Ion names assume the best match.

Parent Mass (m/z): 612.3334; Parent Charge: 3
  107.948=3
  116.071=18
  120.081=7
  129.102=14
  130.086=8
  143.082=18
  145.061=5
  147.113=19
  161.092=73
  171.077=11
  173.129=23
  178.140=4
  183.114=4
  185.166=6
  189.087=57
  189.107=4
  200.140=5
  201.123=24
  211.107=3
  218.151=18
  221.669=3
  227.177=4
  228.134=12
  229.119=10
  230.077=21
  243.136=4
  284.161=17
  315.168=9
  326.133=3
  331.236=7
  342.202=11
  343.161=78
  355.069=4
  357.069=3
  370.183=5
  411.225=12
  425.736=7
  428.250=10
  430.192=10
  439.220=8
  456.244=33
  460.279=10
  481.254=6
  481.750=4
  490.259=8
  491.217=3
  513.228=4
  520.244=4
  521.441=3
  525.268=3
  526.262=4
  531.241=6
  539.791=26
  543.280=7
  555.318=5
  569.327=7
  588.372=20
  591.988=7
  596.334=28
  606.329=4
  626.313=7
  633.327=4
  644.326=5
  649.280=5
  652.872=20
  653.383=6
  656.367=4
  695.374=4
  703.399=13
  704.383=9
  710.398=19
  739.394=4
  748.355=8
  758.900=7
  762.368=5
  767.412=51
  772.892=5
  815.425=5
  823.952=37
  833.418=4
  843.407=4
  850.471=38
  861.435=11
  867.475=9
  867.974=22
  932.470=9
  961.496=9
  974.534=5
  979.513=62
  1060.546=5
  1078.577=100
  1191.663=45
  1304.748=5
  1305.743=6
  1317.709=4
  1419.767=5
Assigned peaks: y1 (147.11), y2 (218.15), y3 (331.24), y4 (460.28), y5 (588.37), y6 (703.40), y7 (850.47), y7(2+) (425.74), y8 (979.51), y8(2+) (490.26), y9 (1078.58), y9(2+) (539.79), y10 (1191.66), y10(2+) (596.33), y11 (1304.75), y11(2+) (652.87), y12 (1419.77), y12(2+) (710.40), y13(2+) (767.41), y14(2+) (823.95), y15(2+) (867.48), b2 (189.09), b5 (531.24), b6 (644.33), y1-H2O (129.10), y1-NH3 (130.09), y2-H2O (200.14), y2-NH3 (201.12), y8-H2O (961.50), y8-H2O(2+) (481.25), y8-NH3(2+) (481.75), y13-NH3(2+) (758.90), b2-H2O (171.08), b3-H2O (284.16), b5-H2O (513.23), b6-H2O (626.31), b7-H2O (739.39), a2 (161.09), parent-H2O(3+) (606.33), internal LI (227.18), internal LN (228.13), internal DL (229.12), internal ND (230.08), internal EI (243.14), internal SLN (315.17), internal DLI (342.20), internal LND (343.16), internal SLND (430.19), internal LNDL (456.24), internal VEFD (491.22), internal EFDK (520.24), imm(F) (120.08), y11 isotope (1305.74)
Ranking:
#1 TSLNDLIVEFDKEIAK, probability 0.99
PTMs: none
Chemical formula: C82H135N19O28
Calculated mass: 1833.9724 Da
Precursor error: +3.3 ppm
Cleavages seen: 15 of 15
Protein match: Peptidase M16 domain protein (Celly_1021, F0RE88)
Measured neutral mass: 1833.978 Da
Residues whose order the peaks leave open: none

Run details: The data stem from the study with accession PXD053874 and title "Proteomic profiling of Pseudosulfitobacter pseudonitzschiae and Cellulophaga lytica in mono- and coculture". The study covers Cellulophaga lytica and Pseudosulfitobacter pseudonitzschiae. Conditions of this sample: material: cells from agar colonies; medium: RMAR agar (1.2% agar). Peptides were generated by digestion with trypsin. The measurements used Orbitrap Exploris 480 as the mass spectrometer and HCD for fragmentation.